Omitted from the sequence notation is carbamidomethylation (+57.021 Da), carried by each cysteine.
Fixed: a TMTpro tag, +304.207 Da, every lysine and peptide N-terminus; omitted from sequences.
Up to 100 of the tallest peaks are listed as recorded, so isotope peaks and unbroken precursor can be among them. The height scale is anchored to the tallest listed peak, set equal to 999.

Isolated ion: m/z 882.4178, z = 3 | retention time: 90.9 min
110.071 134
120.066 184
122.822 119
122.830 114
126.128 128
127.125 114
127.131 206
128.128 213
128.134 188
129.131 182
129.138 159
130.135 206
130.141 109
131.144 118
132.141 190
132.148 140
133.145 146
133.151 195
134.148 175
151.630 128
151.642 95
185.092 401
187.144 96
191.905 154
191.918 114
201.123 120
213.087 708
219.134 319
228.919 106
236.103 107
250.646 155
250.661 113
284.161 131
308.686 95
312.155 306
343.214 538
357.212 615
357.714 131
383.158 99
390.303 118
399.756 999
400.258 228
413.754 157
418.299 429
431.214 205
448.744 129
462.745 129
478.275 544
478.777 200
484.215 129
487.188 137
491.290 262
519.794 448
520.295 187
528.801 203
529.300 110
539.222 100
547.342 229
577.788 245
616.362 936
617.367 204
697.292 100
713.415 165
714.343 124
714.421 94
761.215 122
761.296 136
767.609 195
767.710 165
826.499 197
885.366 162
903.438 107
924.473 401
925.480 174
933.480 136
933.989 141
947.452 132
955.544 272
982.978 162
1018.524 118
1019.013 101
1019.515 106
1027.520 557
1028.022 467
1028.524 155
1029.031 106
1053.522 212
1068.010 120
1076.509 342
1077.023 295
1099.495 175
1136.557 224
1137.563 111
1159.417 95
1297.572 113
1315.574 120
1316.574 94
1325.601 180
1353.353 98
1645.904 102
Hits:
#1 IES(+79.97)PLETLSAQNHSASM(+15.99)TEVT | 90%
Modifications: phosphorylation on S3 and oxidation on M17; Theoretical neutral mass: 2644.2264 Da; Precursor mass error: +2.0 ppm; Intensity explained: 35%; Bonds covered: 7 of 20; Protein: Phospholipid phosphatase-related protein type 1 (Plppr1, Q8BFZ2); Neutral mass: 2644.232 Da; Order not shown by the fragments: P4-L5, T7-E19
Annotated peaks:
110.07	immonium H
120.07	y1
126.13	tag reporter
127.13	tag reporter
127.13	tag reporter
128.13	tag reporter
128.13	tag reporter
129.13	tag reporter
129.14	tag reporter
130.14	tag reporter
130.14	tag reporter
131.14	tag reporter
132.14	tag reporter
132.15	tag reporter
133.15	tag reporter
133.15	tag reporter
134.15	tag reporter
201.12	y2-H2O
219.13	y2
390.30	a1
418.30	b1
431.21	y4-H2O
547.34	b2
616.36	b3-H3PO4
617.37	b3-H3PO4 isotope
713.42	b4-H3PO4
714.34	b3
714.42	b4-H3PO4 isotope
826.50	b5-H3PO4
924.47	b5
925.48	b5 isotope
955.54	b6-H3PO4
1053.52	b6
1136.56	b7-H2O
1137.56	b7-H2O isotope

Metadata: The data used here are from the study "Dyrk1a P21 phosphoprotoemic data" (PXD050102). The material is from Mus musculus. Sample conditions: material: whole brain; time: postnatal day 21; extract: phosphopeptide immunoaffinity enrichment. The digestion used trypsin. Which instrument and fragmentation? Orbitrap Fusion and HCD.